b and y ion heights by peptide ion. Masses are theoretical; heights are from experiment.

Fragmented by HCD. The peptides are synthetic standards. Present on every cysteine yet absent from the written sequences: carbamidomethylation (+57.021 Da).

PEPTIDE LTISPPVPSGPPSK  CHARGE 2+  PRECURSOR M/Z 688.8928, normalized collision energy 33
147.113 24 y1
215.139 35 b2
328.223 3 b3
335.182 4 y7^2
415.255 11 b4
428.250 11 y4
433.243 7 y9^2
481.769 100 y10^2
485.272 4 y5
525.285 7 y11^2
572.304 5 y6
632.351 3 y13^2
669.357 58 y7
768.425 7 y8
865.478 35 y9
962.531 81 y10
1049.563 25 y11
1162.647 5 y12

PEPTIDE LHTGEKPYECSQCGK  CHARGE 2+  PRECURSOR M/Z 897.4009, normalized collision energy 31
147.113 4 y1
204.134 10 y2
251.150 87 b2
352.198 26 b3
364.165 31 y3
409.219 3 b4
492.223 6 y4
538.262 24 b5
579.255 13 y5
628.774 6 y10^2
651.793 3 b11^2
666.357 28 b6
715.822 4 b12^2
721.806 4 y12^2
739.286 18 y6
772.329 43 y13^2
795.837 5 b13^2
824.348 5 b14^2
840.859 35 y14^2
868.329 11 y7
926.473 5 b8
1031.392 6 y8
1055.516 6 b9
1128.445 100 y9
1215.546 4 b10
1256.540 17 y10
1302.578 4 b11
1385.582 3 y11
1430.637 8 b12
1442.604 26 y12
1543.652 43 y13
1590.667 3 b13

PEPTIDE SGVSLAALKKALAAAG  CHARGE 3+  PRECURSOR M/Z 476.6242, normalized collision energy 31
145.061 35 b2
147.076 29 y2
218.114 5 y3
244.129 21 b3
289.151 4 y4
331.161 4 b4
421.777 3 y9^2
457.295 8 y10^2
492.814 21 y11^2
549.356 15 y12^2
592.872 100 y13^2
601.367 9 y7
642.406 35 y14^2
670.917 41 y15^2
729.462 11 y8
842.546 9 y9
913.583 10 y10
984.620 8 y11